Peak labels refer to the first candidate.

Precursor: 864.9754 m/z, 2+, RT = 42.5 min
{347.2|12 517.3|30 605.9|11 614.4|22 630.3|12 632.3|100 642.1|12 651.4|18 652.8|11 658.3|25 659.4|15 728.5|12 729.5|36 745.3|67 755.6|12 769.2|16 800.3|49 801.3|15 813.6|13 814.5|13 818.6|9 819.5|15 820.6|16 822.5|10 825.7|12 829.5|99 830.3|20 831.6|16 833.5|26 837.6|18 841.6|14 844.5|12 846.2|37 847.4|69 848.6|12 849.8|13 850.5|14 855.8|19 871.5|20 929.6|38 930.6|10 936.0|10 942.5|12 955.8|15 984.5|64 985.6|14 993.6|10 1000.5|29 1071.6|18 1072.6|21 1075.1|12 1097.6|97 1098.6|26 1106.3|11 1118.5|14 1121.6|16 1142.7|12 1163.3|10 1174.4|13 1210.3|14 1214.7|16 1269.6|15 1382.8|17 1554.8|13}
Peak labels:
  347.2 y3+
  517.3 y5+
  632.3 y6+
  745.3 y7+
  929.6 y9+
  1000.5 y10+
  1071.6 y11+
  1142.7 y12+
  829.5 y17++
  658.3 b7+
  729.5 b8+
  800.3 b9+
  871.5 b10+
  984.5 b11+
  1097.6 b12+
  1269.6 b14+
  1382.8 b15+
  1554.8 b17+
  728.5 y7-NH3+
  630.3 a7+
  855.8 precursor-H2O++
  801.3 b9+ 13C
  930.6 y9+ 13C
  985.6 b11+ 13C
  1098.6 b12+ 13C
Possible identities: {"AAM[+15.9949]ALIAAAAILDGLDGR": "99%"}
Mods: oxidation on M3
Formula: C74H129N21O24S
Error: +7.1 ppm
Share of listed intensity explained: 57%
Cleavages seen: 12 of 17
Measured neutral mass: 1727.936 Da

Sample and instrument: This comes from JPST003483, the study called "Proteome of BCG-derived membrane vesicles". The sample is from Mycobacterium tuberculosis variant bovis BCG. Sample details: strain: BCG; material: membrane vesicles; extract: SDS-PAGE in-gel tryptic digest. Digestion protease: trypsin. Data were collected on LTQ Orbitrap Velos Pro. Fragment masses are of low resolution, good to about 0.5 m/z.